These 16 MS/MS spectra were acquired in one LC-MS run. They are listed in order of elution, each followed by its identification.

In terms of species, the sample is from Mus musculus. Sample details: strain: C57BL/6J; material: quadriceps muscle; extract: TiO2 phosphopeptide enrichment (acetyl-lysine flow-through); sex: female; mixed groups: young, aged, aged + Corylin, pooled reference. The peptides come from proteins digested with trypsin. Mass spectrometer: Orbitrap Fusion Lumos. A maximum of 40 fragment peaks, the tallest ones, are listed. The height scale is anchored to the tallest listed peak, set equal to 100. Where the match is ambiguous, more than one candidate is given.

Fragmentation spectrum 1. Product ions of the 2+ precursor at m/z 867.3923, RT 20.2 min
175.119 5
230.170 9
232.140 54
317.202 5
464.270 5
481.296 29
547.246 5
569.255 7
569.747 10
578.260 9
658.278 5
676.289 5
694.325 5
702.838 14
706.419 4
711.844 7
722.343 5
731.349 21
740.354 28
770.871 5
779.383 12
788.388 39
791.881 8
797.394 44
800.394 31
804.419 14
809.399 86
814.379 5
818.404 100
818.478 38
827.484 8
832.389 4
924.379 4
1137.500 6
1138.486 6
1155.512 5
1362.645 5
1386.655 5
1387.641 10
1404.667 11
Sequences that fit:
1. (+229.16)-SFS(+79.97)RDREEADGR [98%]
Monoisotopic mass: 1732.7733 Da; Backbone bonds with an ion: 7 of 11; Order not shown by the fragments: S3-D5, E8-D10
Marked peaks: 175.119 y1, 230.170 intact tag, 232.140 y2, 317.202 b1, 464.270 b2, 547.246 y5, 658.278 y6-18, 676.289 y6, 702.838 b10-98^2, 731.349 b11-98^2, 804.419 b5-98, 814.379 y7-18, 818.404 prec-98^2, 832.389 y7, 1404.667 b10-98

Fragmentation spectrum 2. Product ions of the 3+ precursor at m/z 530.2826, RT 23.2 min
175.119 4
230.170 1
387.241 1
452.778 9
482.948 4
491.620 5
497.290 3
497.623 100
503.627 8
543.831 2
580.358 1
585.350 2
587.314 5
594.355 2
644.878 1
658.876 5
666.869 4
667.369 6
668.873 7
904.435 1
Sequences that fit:
1. (+229.16)-K(+229.16)TTDIS(+79.97)TER [90%]
2. (+229.16)-K(+229.16)TTDIST(+79.97)ER [10%]
Same sequence; the site is what is uncertain.
Monoisotopic mass: 1587.8275 Da; Backbone bonds with an ion: 2 of 8; Order not shown by the fragments: K1-D4, I5-E8
Marked peaks under the best match: 175.119 y1, 230.170 intact tag, 452.778 b4^2, 497.623 prec-98^3, 543.831 b6-98^2, 587.314 y5-98, 594.355 b7-98^2, 658.876 b8-98^2, 904.435 y8-98

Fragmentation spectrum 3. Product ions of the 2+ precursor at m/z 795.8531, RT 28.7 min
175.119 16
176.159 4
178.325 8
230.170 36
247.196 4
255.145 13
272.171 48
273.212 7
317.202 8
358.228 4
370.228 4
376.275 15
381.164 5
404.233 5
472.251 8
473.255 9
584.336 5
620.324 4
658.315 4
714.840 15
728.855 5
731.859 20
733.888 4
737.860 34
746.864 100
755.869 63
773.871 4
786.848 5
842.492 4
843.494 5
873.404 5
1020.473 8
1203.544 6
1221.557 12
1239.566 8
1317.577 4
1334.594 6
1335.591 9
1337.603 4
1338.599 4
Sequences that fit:
1. (+229.16)-SSS(+79.97)FSQGEAEPR [95%]
Monoisotopic mass: 1589.6926 Da; Backbone bonds with an ion: 8 of 11; Order not shown by the fragments: S5-Q6, G7-E8, A9-E10
Marked peaks: 175.119 y1, 230.170 intact tag, 255.145 y2-17, 272.171 y2, 317.202 b1, 404.233 b2, 472.251 y4, 473.255 b3-98, 620.324 b4-98, 658.315 y6, 746.864 prec-98^2, 786.848 prec-18^2, 873.404 y8, 1020.473 y9, 1221.557 b10-98

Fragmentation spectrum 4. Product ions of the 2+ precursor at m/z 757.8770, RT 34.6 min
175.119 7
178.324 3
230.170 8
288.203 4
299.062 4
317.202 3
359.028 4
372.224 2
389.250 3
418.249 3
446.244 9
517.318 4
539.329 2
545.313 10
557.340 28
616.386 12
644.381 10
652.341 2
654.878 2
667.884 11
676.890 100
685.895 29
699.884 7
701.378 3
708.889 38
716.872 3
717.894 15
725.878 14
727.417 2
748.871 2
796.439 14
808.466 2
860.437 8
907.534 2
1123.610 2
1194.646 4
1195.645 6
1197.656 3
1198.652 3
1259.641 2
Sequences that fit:
1. (+229.16)-SEVVM(+15.99)S(+79.97)PATLR [99%]
Monoisotopic mass: 1513.7414 Da; Backbone bonds with an ion: 8 of 10; Order not shown by the fragments: M5-S6, P7-A8
Marked peaks: 175.119 y1, 230.170 intact tag, 288.203 y2, 317.202 b1, 372.224 y3-17, 389.250 y3, 418.249 a2, 446.244 b2, 517.318 a3, 539.329 y5-18, 545.313 b3, 557.340 y5, 616.386 a4, 644.381 b4, 708.889 prec-98^2, 725.878 prec-64^2, 727.417 b5-64, 748.871 prec-18^2, 860.437 b6-98

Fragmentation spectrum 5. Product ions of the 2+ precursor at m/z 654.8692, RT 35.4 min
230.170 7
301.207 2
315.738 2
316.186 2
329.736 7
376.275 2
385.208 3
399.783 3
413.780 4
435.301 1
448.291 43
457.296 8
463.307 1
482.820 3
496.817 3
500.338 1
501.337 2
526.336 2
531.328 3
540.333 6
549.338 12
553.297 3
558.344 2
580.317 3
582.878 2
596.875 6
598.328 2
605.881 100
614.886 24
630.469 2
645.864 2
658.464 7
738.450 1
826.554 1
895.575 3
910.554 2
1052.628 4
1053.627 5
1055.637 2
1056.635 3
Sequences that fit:
1. (+229.16)-AK(+229.16)PAS(+79.97)PSL [99%]
Monoisotopic mass: 1307.7256 Da; Backbone bonds with an ion: 4 of 7; Order not shown by the fragments: P3-A4, P6-L8
Marked peaks: 230.170 intact tag, 301.207 b1, 316.186 y3, 385.208 y4-98, 413.780 b4^2, 448.291 b5-98^2, 496.817 b6-98^2, 540.333 b7-98^2, 553.297 y6-98, 580.317 b7-18^2, 605.881 prec-98^2, 630.469 a2, 645.864 prec-18^2, 658.464 b2, 826.554 b4, 895.575 b5-98, 910.554 y7-98

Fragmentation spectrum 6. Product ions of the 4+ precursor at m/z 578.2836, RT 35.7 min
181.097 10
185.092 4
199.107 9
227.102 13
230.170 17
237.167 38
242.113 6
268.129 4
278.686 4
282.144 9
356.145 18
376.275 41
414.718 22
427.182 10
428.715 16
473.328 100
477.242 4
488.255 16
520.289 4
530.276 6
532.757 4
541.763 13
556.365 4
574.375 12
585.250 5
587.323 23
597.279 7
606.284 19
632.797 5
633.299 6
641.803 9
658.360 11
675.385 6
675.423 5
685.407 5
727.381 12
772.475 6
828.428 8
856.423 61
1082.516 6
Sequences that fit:
1. (+229.16)-EEVAS(+79.97)EPEEAASPTTPK(+229.16) [99%]
Monoisotopic mass: 2309.1081 Da; Backbone bonds with an ion: 8 of 16; Order not shown by the fragments: E1-E2, S5-S12
Marked peaks: 181.097 int PT-18, 185.092 int SP, 199.107 int PT, 227.102 int EP, 230.170 intact tag, 237.167 y2^2, 278.686 y3-18^2, 356.145 int EPE, 376.275 y1, 427.182 int PEEA, 473.328 y2, 488.255 b2, 556.365 y3-18, 574.375 y3, 585.250 int PEEAAS, 587.323 b3, 658.360 b4, 675.423 y4, 727.381 b5-98, 772.475 y5, 856.423 b6-98, 1082.516 b8-98

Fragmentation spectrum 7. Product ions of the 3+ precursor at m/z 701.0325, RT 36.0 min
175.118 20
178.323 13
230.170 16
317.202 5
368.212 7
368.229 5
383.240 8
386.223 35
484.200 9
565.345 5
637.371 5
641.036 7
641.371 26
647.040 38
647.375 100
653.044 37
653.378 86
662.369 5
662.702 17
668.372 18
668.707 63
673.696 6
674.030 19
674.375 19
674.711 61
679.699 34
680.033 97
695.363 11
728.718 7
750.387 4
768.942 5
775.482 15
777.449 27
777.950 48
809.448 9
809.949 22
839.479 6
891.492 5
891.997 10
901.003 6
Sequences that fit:
1. (+229.16)-SS(+79.97)PSHTISRPIPM(+15.99)PIR [85%]
2. something else [15%]
Monoisotopic mass: 2100.0754 Da; Backbone bonds with an ion: 4 of 15; Order not shown by the fragments: P3-R9, P10-I15
Marked peaks: 175.118 y1, 230.170 intact tag, 317.202 b1, 368.229 y3-17, 386.223 b2-98, 484.200 b2, 565.345 y5-64, 668.372 prec-98^3, 679.699 prec-64^3, 775.482 y7-64, 777.449 y14-64^2, 777.950 y14-64^2 M+1, 809.448 y14^2, 839.479 y7

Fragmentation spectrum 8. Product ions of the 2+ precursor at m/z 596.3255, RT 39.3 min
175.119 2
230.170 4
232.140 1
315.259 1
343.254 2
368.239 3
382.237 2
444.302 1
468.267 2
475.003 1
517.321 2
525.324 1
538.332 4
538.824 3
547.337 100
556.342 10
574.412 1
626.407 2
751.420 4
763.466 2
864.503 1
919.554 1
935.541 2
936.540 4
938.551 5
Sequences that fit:
1. (+229.16)-ITIS(+79.97)HVGR [98%]
Monoisotopic mass: 1190.6376 Da; Backbone bonds with an ion: 5 of 7; Order not shown by the fragments: I3-S4, H5-V6
Marked peaks: 175.119 y1, 230.170 intact tag, 232.140 y2, 315.259 a1, 343.254 b1, 382.237 b5-98^2, 444.302 b2, 468.267 y4, 547.337 prec-98^2, 626.407 b4-98, 751.420 y7-98, 763.466 b5-98, 919.554 b7-98

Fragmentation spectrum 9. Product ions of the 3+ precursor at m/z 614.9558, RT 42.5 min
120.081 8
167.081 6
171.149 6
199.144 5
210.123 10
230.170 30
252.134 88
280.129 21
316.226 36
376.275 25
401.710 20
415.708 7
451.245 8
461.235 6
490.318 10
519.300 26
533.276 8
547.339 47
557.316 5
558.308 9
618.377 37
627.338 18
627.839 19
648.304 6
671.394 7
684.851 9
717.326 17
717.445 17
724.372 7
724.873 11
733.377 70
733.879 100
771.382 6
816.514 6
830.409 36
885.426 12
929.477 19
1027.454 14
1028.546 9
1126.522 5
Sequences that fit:
1. (+42.01)-AS(+79.97)PPDTDGFSDVRK(+229.16) [90%]
Monoisotopic mass: 1841.8400 Da; Backbone bonds with an ion: 6 of 13; Order not shown by the fragments: A1-P3, T6-D7, G8-D11, V12-R13
Marked peaks: 120.081 imm(F), 230.170 intact tag, 280.129 b3-98, 316.226 y3^2, 376.275 y1, 519.300 y7^2, 627.338 y9^2, 627.839 y9^2 M+1, 684.851 y10^2, 724.372 y11-18^2, 724.873 y11-18^2 M+1, 733.377 y11^2, 733.879 y11^2 M+1

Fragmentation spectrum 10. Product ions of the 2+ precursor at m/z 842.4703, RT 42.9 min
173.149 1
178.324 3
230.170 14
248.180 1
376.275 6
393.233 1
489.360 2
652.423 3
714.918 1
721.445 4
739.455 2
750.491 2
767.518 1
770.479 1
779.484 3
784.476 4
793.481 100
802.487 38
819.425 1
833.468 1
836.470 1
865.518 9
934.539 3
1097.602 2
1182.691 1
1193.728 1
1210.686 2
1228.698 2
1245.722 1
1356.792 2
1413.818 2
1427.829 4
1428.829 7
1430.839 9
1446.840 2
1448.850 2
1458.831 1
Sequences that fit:
1. (+229.16)-YK(+229.16)DS(+79.97)YLK(+229.16) [99%]
Monoisotopic mass: 1682.9253 Da; Backbone bonds with an ion: 6 of 6; Order not shown by the fragments: none
Marked peaks: 230.170 intact tag, 376.275 y1, 393.233 b1, 489.360 y2, 652.423 y3, 721.445 y4-98, 750.491 b2, 793.481 prec-98^2, 819.425 y4, 833.468 prec-18^2, 836.470 y5-98, 865.518 b3, 934.539 b4-98, 1097.602 b5-98, 1193.728 y6-98, 1210.686 b6-98

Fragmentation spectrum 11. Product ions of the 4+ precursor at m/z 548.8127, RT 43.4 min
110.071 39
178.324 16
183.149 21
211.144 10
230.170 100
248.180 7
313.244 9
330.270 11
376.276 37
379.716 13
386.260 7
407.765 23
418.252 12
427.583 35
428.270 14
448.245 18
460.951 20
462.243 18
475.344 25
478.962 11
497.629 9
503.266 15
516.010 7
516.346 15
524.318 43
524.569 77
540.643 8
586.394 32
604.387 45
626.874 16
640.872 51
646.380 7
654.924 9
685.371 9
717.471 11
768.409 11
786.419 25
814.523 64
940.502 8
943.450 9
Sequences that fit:
1. (+229.16)-DSALS(+79.97)THK(+229.16)PIEVK(+229.16) [85%]
2. (+229.16)-DSALST(+79.97)HK(+229.16)PIEVK(+229.16) [10%]
Same sequence; the site is what is uncertain.
Monoisotopic mass: 2191.2222 Da; Backbone bonds with an ion: 8 of 12; Order not shown by the fragments: D1-A3, L4-T6
Marked peaks under the best match: 110.071 imm(H), 183.149 int PI-28, 211.144 int PI, 230.170 intact tag, 376.276 y1, 407.765 y5^2, 462.243 b7-98^2, 475.344 y2, 503.266 b3, 524.318 prec-98^4, 524.569 prec-98^4 M+1, 586.394 y6^2, 604.387 y3, 640.872 b8-98^2, 654.924 y7^2, 685.371 b5-98, 717.471 y4, 786.419 b6-98, 814.523 y5

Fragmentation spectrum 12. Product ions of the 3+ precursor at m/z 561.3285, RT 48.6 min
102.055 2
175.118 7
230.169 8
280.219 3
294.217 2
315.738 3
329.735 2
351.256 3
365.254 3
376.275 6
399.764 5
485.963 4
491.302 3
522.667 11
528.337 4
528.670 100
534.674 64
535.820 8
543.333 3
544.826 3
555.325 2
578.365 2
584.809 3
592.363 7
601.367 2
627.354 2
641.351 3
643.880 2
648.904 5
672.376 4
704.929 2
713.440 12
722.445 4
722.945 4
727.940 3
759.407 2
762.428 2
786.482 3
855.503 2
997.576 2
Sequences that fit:
1. (+229.16)-K(+229.16)AAS(+79.97)SANLLLR [99%]
Monoisotopic mass: 1680.9694 Da; Backbone bonds with an ion: 7 of 10; Order not shown by the fragments: S5-N7
Marked peaks: 175.118 y1, 230.169 intact tag, 294.217 b1^2, 329.735 b2^2, 365.254 b3^2, 399.764 b4-98^2, 528.670 prec-98^3, 535.820 b7-98^2, 555.325 prec-18^3, 584.809 b7^2, 592.363 b8-98^2, 641.351 b8^2, 648.904 b9-98^2, 786.482 y7, 855.503 y8-98, 997.576 y10-98

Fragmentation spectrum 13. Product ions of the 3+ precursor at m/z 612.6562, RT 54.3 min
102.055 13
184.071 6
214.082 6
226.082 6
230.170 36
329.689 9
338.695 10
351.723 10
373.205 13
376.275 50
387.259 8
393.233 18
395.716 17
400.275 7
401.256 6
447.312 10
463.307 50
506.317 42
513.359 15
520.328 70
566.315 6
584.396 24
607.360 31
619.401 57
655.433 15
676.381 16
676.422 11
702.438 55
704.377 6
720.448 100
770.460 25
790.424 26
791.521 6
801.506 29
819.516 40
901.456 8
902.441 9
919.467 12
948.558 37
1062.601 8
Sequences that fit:
1. (+229.16)-YILTVENS(+79.97)SGSK(+229.16) [98%]
Monoisotopic mass: 1834.9483 Da; Backbone bonds with an ion: 11 of 11; Order not shown by the fragments: none
Marked peaks: 102.055 imm(E), 230.170 intact tag, 338.695 y5-98^2, 376.275 y1, 393.233 b1, 395.716 y6-98^2, 463.307 y2, 506.317 b2, 520.328 y3, 607.360 y4, 619.401 b3, 676.381 y5-98, 702.438 b4-18, 720.448 b4, 790.424 y6-98, 791.521 a5, 801.506 b5-18, 819.516 b5, 919.467 y7-98, 948.558 b6, 1062.601 b7

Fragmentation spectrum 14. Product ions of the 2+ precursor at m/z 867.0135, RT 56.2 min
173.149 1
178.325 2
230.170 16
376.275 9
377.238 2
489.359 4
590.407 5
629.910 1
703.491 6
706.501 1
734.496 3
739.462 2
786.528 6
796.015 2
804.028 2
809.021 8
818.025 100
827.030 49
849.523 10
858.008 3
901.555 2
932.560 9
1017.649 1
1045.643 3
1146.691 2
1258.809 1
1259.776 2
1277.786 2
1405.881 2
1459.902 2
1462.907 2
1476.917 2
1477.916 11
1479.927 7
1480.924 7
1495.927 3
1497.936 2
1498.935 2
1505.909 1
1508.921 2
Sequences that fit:
1. (+229.16)-FK(+229.16)DT(+79.97)ITLK(+229.16) [99%]
Monoisotopic mass: 1732.0145 Da; Backbone bonds with an ion: 7 of 7; Order not shown by the fragments: none
Marked peaks: 230.170 intact tag, 376.275 y1, 377.238 b1, 489.359 y2, 590.407 y3, 629.910 y7-98^2, 703.491 y4, 706.501 a2, 734.496 b2, 786.528 y5-98, 818.025 prec-98^2, 849.523 b3, 858.008 prec-18^2, 901.555 y6-98, 932.560 b4-98, 1045.643 b5-98, 1146.691 b6-98, 1258.809 y7-98, 1259.776 b7-98

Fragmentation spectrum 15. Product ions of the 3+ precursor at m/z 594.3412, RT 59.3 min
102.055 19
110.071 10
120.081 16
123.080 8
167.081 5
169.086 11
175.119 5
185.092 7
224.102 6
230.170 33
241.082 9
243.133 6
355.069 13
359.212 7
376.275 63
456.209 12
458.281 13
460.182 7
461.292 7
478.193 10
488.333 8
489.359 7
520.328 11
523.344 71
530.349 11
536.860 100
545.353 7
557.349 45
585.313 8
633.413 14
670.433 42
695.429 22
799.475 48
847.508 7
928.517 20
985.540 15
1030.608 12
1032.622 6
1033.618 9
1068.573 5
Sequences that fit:
1. (+229.16)-EVVLEEGTTAFK(+229.16) [99%]
Monoisotopic mass: 1780.0024 Da; Backbone bonds with an ion: 10 of 11; Order not shown by the fragments: T9-A10
Marked peaks: 102.055 imm(E), 120.081 imm(F), 230.170 intact tag, 243.133 int LE, 359.212 b1, 376.275 y1, 458.281 b2, 523.344 y2, 557.349 b3, 670.433 b4, 695.429 y4, 799.475 b5, 928.517 b6, 985.540 b7, 1068.573 b8-18

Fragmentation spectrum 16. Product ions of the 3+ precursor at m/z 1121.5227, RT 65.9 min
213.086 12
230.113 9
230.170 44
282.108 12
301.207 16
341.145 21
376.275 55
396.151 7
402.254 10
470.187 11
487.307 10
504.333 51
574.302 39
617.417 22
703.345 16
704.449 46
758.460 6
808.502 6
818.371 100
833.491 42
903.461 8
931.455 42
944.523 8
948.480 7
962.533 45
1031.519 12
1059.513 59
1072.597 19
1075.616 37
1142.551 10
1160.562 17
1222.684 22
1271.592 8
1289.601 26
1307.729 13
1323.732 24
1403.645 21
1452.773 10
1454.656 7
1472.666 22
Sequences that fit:
1. (+229.16)-ATGDEDLQTENS(+79.97)PDQETFLEESLQK(+229.16) [99%]
Monoisotopic mass: 3361.5492 Da; Backbone bonds with an ion: 20 of 24; Order not shown by the fragments: G3-D4, S12-Q15
Marked peaks: 213.086 int PD, 230.113 int QT, 230.170 intact tag, 301.207 b1, 341.145 int PDQ, 376.275 y1, 402.254 b2, 470.187 int PDQE, 487.307 y2-17, 504.333 y2, 574.302 b4, 617.417 y3, 703.345 b5, 704.449 y4, 818.371 b6, 833.491 y5, 903.461 a7, 931.455 b7, 944.523 y6-18, 962.533 y6, 1031.519 a8, 1059.513 b8, 1075.616 y7, 1142.551 b9-18, 1160.562 b9, 1222.684 y8, 1271.592 b10-18, 1289.601 b10, 1323.732 y9, 1403.645 b11, 1452.773 y10, 1472.666 b12-98